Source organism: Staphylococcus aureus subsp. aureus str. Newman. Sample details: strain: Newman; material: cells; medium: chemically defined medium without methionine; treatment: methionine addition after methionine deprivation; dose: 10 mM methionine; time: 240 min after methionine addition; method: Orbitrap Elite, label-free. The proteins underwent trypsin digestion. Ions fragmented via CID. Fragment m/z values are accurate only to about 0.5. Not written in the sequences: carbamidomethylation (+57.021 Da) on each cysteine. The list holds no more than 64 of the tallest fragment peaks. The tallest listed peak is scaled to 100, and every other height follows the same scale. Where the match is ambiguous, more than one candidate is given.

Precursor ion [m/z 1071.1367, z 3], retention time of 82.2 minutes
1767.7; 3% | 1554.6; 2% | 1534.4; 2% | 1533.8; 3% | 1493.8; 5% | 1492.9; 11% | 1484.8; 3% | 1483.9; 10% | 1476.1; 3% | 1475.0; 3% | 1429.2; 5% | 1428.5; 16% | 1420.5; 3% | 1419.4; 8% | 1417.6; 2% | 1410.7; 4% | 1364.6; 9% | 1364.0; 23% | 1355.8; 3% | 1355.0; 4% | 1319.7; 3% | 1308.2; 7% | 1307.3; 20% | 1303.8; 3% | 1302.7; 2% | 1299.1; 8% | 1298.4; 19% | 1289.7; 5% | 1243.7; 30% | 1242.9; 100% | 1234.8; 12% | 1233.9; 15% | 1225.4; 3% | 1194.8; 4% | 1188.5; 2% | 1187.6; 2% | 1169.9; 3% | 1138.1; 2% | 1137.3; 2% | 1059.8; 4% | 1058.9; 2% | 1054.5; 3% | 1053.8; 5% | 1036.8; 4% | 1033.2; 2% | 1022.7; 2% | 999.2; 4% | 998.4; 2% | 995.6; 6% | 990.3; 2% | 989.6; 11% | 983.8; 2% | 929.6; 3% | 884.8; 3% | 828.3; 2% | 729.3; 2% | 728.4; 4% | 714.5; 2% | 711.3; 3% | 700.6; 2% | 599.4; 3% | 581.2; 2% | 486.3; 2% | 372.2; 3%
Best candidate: NLEELEPNNYLDHVNDDEETNHTEAEK, secure, 99%
Modified residues: none
Precursor error: +0.7 ppm
Backbone bonds with an ion: 11 of 26
Source protein: Lysostaphin resistance protein A (lyrA, A0A0H3KA40)
Taxon: Staphylococcus aureus
Fragment annotation:
y7 828.3
y10 1187.6
y12 1417.6
y15 1767.7
y17++ 998.4
y19++ 1137.3
y21++ 1242.9
y22++ 1307.3
y23++ 1364.0
y24++ 1428.5
y25++ 1492.9
y25+++ 995.6
b4 486.3
b5 599.4
b6 728.4
y25-H2O++ 1483.9
b6-NH3 711.3
y17-H2O++ or y25-H2O+++ 989.6
y21-H2O++ or y21-NH3++ 1233.9
y22-H2O++ or y22-NH3++ 1298.4
y24-H2O++ or y24-NH3++ 1419.4
b6 M+1 729.3
y10 M+1 1188.5